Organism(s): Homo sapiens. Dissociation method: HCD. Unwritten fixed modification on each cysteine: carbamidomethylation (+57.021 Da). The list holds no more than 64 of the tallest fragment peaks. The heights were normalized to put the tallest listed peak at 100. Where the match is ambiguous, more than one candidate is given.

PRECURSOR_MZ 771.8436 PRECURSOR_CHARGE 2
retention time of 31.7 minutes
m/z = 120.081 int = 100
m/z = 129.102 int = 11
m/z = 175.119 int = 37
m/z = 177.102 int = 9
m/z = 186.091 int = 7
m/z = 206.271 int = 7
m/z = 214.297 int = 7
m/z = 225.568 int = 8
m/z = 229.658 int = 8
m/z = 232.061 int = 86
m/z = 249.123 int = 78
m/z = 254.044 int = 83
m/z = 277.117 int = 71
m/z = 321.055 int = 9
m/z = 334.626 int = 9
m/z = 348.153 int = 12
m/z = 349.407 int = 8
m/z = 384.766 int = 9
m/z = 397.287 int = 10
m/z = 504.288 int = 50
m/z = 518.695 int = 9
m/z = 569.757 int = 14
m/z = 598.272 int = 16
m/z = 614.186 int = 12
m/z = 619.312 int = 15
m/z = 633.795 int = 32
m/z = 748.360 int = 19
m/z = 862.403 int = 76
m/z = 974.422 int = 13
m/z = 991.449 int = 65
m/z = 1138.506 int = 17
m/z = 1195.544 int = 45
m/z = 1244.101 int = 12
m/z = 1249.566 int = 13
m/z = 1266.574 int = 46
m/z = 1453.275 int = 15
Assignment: FEAGFENEDNSKR, 0.99
Theoretical neutral mass: 1541.6746 Da | Explained intensity: 69% | Bonds covered: 9 of 12 | From protein: Zinc finger and SCAN domain-containing protein 29 (ZSCAN29, Q8IWY8) | Protein positions: 565-577 | Taxon: Homo sapiens | Residues the ladder does not order: F1-E2, N10-K12
Fragment annotation: 120.081 immonium F, 175.119 y1, 249.123 a2, 277.117 b2, 348.153 b3, 504.288 y4, 569.757 y9++, 598.272 y10++, 619.312 y5, 633.795 y11++, 748.360 y6, 862.403 y7, 974.422 y8-NH3, 991.449 y8, 1138.506 y9, 1195.544 y10, 1249.566 y11-NH3, 1266.574 y11